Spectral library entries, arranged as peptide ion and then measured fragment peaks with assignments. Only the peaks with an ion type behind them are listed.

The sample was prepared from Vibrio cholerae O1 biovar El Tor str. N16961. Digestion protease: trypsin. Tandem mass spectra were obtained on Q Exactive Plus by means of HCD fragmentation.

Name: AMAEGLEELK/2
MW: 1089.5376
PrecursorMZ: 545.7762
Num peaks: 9
129.102 33 y1-H2O
130.086 21 y1-NH3
147.112 42 y1
175.089 79 a2
203.084 48 b2
260.195 22 y2
688.384 49 y6
817.425 30 y7
888.464 100 y8
Match confidence: confident